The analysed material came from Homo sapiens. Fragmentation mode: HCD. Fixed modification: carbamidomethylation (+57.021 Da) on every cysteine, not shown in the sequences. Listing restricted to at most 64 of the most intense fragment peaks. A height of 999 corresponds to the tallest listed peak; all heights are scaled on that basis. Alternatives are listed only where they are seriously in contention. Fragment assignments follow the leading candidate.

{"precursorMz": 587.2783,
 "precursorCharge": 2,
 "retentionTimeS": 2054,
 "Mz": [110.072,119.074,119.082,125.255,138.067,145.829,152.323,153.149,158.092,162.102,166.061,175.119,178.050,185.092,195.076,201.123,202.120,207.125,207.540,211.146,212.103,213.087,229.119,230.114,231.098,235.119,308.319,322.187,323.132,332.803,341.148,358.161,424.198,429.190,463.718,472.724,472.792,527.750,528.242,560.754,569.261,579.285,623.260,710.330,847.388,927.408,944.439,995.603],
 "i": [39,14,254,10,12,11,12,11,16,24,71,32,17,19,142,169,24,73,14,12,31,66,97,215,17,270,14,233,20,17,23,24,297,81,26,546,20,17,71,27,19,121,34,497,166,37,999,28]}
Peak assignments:
  175.119 y1
  322.187 y2
  579.285 y4
  710.330 y5
  847.388 y6
  424.198 y6++
  944.439 y7
  472.724 y7++
  230.114 b2
  158.092 y1-NH3
  927.408 y7-NH3
  463.718 y7-H2O++
  527.750 y8-H2O++
  528.242 y8-NH3++
  212.103 b2-H2O
  213.087 b2-NH3
  202.120 a2
  207.125 int(PH-CO)
  235.119 int(PH)
  623.260 int(PHMQE)
  110.072 imm(H)
Leading candidate: TQPHMQEFR (99%)
Modified residues: none
Elemental formula: C50H76N16O15S
Calculated mass: 1172.5397 Da
Bond coverage: 6 of 8
Protein match: Prolyl 3-hydroxylase 1 (P3H1, Q32P28)
Residues: 202-210